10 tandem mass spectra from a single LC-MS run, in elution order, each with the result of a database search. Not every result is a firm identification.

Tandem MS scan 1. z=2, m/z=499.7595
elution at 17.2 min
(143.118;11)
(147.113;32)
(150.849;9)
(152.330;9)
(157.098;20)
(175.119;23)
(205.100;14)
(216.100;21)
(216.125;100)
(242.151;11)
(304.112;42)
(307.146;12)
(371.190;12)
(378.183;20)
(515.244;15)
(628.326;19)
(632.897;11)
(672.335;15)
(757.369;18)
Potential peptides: {"AGLELHAC(+57.02)K": "99%"}
Elemental formula: C42H71N13O13S; Theoretical neutral mass: 997.5015 Da; Organism: Bos taurus; Residues whose order the peaks leave open: A1-L3
Fragment assignments:
- 147.113: y1
- 307.146: y2
- 378.183: y3
- 515.244: y4
- 628.326: y5
- 757.369: y6
- 242.151: b3
- 371.190: b4

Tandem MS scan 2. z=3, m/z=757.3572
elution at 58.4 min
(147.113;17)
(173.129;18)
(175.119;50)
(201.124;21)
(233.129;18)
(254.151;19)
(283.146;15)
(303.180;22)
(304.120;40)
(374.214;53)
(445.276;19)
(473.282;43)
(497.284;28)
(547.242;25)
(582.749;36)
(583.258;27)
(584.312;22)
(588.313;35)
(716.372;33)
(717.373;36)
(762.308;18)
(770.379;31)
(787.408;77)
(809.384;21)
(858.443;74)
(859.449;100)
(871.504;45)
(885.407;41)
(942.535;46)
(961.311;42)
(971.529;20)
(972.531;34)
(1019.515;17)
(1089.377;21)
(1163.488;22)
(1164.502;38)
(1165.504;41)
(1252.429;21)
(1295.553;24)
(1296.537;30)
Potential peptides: {"VTAVDWHFEEAVDGESPPQR picked at isotope +1": "90%"}
Elemental formula: C100H145N27O34; Theoretical neutral mass: 2268.0447 Da; Organism: Bos taurus; Residues whose order the peaks leave open: V1-T2, A3-H7, F8-V12, G14-E15
Fragment assignments:
- 175.119: y1
- 303.180: y2
- 497.284: y4
- 584.312: y5
- 770.379: y7
- 885.407: y8
- 201.124: b2
- 809.384: b7
- 254.151: b3-H2O
- 173.129: a2

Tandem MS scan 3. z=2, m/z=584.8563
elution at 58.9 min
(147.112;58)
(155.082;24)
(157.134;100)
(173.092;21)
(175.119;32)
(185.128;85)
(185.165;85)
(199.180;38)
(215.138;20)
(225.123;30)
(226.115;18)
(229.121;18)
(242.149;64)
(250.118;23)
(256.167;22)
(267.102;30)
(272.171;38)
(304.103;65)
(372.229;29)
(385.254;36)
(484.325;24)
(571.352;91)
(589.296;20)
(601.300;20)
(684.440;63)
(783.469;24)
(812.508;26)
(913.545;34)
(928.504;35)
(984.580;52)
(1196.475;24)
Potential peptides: {"ALATQLSVLPR": "75%"}
Fragment assignments:
- 175.119: y1
- 272.171: y2
- 385.254: y3
- 484.325: y4
- 571.352: y5
- 684.440: y6
- 812.508: y7
- 913.545: y8
- 984.580: y9
- 185.128: b2
- 256.167: b3
- 157.134: a2
- 155.082: int(AT-H2O)
- 173.092: int(AT)
- 242.149: int(QL)

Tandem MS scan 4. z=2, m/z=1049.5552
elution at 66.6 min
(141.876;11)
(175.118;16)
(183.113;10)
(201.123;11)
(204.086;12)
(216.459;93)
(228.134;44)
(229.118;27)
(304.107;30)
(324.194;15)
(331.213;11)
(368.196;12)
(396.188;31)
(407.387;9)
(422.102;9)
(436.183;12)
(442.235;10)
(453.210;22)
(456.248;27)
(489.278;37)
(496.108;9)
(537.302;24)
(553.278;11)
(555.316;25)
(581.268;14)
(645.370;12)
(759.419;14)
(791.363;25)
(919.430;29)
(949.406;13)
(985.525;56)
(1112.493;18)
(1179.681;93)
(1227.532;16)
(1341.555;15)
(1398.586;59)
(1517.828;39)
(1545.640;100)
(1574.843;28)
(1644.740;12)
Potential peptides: {"GAP(+15.99)GPQGPP(+15.99)GAPGPLGIAGLTGAR": "35%"}
Fragment assignments:
- 175.118: y1
- 645.370: y7
- 1179.681: y13
- 1517.828: y17
- 759.419: y17++
- 1574.843: y18
- 985.525: y22++
- 396.188: b5
- 581.268: b7
- 791.363: b9
- 919.430: b11
- 453.210: int(P(+15.99)GPQG)

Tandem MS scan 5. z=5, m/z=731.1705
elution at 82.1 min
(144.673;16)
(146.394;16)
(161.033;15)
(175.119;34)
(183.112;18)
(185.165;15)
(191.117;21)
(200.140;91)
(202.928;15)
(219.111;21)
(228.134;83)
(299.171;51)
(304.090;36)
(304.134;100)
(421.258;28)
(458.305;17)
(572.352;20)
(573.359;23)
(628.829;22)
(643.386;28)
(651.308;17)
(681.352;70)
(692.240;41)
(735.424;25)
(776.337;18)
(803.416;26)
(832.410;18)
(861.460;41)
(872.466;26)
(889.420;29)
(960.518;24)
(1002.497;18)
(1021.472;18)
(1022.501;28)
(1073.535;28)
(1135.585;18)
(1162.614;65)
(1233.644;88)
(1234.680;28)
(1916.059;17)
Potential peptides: {"DGGYFHVLLAPGVHNINAIADGYQQQHSQVFVR picked at isotope +1": "85%"}
Elemental formula: C165H244N48O47; Theoretical neutral mass: 3649.8178 Da; Organism: Bos taurus; Residues whose order the peaks leave open: D1-V7, P11-Y23, S28-V30, F31-V32
Fragment assignments:
- 175.119: y1
- 421.258: y3
- 735.424: y6
- 872.466: y7
- 628.829: y10++
- 776.337: b7
- 889.420: b8
- 1002.497: b9
- 1073.535: b10

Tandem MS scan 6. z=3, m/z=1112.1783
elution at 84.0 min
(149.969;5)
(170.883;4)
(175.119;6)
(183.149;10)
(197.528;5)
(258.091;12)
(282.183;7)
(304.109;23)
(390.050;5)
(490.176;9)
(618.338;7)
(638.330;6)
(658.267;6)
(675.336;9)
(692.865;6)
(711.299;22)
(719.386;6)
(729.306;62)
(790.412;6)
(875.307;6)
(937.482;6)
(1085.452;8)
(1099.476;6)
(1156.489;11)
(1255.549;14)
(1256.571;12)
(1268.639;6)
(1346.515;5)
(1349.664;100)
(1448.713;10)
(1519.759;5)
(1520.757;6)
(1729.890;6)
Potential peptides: {"TGSEDPAAPC(+57.02)ISC(+57.02)PC(+57.02)PLAVPSNNFATGC(+57.02)ILR picked at isotope +2": "90%"}
Elemental formula: C139H222N40O47S4; Theoretical neutral mass: 3331.5094 Da; Organism: Bos taurus; Residues whose order the peaks leave open: T1-D5, P6-A7, P9-I11, S12-C13, P14-C15, P16-L17, P20-N23, G27-L30
Fragment assignments:
- 175.119: y1
- 618.338: y5
- 719.386: y6
- 790.412: y7
- 937.482: y8
- 1349.664: y12
- 675.336: y12++
- 1448.713: y13
- 1519.759: y14
- 1729.890: y16
- 490.176: b5
- 658.267: b7
- 729.306: b8
- 1099.476: b11
- 1346.515: b13
- 711.299: b8-H2O
- 258.091: int(PC(+57.02))
- 282.183: int(PLA)
- 638.330: int(PC(+57.02)PLAV)
- 1520.757: y14 13C

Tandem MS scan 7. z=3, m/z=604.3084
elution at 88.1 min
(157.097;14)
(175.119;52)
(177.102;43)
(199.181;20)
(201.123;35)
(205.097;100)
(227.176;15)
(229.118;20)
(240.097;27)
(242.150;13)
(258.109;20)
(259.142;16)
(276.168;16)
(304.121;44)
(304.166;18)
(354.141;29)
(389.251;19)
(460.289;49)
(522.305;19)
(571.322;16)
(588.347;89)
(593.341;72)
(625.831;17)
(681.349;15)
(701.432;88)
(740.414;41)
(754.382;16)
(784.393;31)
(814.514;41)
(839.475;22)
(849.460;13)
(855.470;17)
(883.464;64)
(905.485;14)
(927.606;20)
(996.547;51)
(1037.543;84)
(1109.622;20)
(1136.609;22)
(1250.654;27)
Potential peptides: {"FGVEQNVDMVVASFIR": "75%"}
Fragment assignments:
- 175.119: y1
- 522.305: y4
- 593.341: y5
- 1037.543: y9
- 1136.609: y10
- 1250.654: y11
- 625.831: y11++
- 754.382: y13++
- 205.097: b2
- 304.166: b3
- 905.485: y8-NH3
- 681.349: y12-NH3++
- 177.102: a2
- 276.168: a3

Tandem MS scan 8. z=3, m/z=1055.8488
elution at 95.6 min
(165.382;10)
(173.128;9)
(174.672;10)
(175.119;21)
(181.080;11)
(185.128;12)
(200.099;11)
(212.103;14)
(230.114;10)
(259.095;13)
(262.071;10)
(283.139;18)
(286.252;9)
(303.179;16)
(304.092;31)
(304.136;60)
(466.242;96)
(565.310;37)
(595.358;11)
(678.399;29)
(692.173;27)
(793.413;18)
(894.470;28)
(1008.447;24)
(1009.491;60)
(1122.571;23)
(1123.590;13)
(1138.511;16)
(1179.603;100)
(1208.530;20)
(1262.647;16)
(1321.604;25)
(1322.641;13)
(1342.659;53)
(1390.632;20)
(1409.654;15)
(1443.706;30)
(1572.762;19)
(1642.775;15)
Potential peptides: {"KIESEEYEEALSLAQTYGLDTDLVYQR picked at isotope +2": "95%"}
Elemental formula: C139H215N33O51; Theoretical neutral mass: 3162.5245 Da; Organism: Bos taurus; Residues whose order the peaks leave open: K1-E8, E9-A10, S12-L13, A14-Q15
Fragment assignments:
- 175.119: y1
- 303.179: y2
- 466.242: y3
- 565.310: y4
- 678.399: y5
- 793.413: y6
- 894.470: y7
- 1009.491: y8
- 1122.571: y9
- 1179.603: y10
- 1342.659: y11
- 1443.706: y12
- 1642.775: y14
- 1008.447: b8
- 1208.530: b10
- 1321.604: b11
- 1390.632: b12-H2O
- 185.128: int(AL)
- 212.103: int(QT-H2O)
- 230.114: int(QT)

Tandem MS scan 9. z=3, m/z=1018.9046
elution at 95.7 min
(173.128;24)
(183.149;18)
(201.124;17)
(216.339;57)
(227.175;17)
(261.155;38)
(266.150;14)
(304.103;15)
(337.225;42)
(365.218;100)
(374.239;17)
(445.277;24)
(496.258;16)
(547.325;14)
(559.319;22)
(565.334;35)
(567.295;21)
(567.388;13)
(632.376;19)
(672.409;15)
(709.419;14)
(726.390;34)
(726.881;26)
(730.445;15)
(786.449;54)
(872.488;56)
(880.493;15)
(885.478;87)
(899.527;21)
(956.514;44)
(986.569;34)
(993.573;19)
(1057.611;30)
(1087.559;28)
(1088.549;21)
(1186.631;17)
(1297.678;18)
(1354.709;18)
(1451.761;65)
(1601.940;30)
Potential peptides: {"LIVAGLYPKPTLTAYPGPIMAPGESLNLR picked at isotope +2": "90%"}
Elemental formula: C142H230N34O38S; Theoretical neutral mass: 3051.6831 Da; Organism: Bos taurus; Residues whose order the peaks leave open: V3-L6, P8-Y15, P18-I19, P22-R29
Fragment assignments:
- 885.478: y8
- 956.514: y9
- 1087.559: y10
- 1297.678: y12
- 1354.709: y13
- 1451.761: y14
- 726.390: y14++
- 227.175: b2
- 567.388: b6
- 730.445: b7
- 1601.940: b15
- 365.218: int(PGPI)
- 496.258: int(PGPIM)
- 567.295: int(PGPIMA)

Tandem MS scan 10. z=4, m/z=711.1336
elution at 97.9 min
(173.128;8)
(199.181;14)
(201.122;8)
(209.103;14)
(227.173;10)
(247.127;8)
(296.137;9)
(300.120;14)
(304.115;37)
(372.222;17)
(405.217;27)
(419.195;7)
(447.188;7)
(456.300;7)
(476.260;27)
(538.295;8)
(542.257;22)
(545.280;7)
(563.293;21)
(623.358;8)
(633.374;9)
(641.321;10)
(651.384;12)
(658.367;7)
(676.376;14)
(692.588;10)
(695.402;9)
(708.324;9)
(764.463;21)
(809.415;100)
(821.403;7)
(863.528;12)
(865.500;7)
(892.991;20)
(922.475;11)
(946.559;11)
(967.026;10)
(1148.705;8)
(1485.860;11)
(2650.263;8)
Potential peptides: {"LLSHSLLVTLASHLPSDFTPAVHASLD": "90%"}
Elemental formula: C129H205N33O39; Theoretical neutral mass: 2840.5072 Da; Residues whose order the peaks leave open: S3-S5, T9-A11, S12-L14, P15-D17, F18-T19, P20-A21, H23-S25, L26-D27
Fragment assignments:
- 247.127: y2
- 542.257: y5
- 641.321: y6
- 809.415: y8
- 405.217: y8++
- 227.173: b2
- 538.295: b5
- 651.384: b6
- 764.463: b7
- 863.528: b8
- 1148.705: b11
- 1485.860: b14
- 892.991: b17++
- 633.374: b6-H2O
- 946.559: b9-H2O
- 199.181: a2
- 173.128: int(LS-CO)
- 201.122: int(LS)
- 209.103: int(HA)
- 447.188: int(PSDF)
- 476.260: int(PAVHA)
- 563.293: int(PAVHAS)

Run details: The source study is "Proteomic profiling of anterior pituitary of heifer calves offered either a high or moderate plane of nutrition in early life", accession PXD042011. Organism: Bos taurus. Sample details: material: anterior pituitary; treatment: high plane of nutrition; time: 21 weeks of age. Proteolysis: trypsin. Run on Q Exactive HF, fragmented with HCD.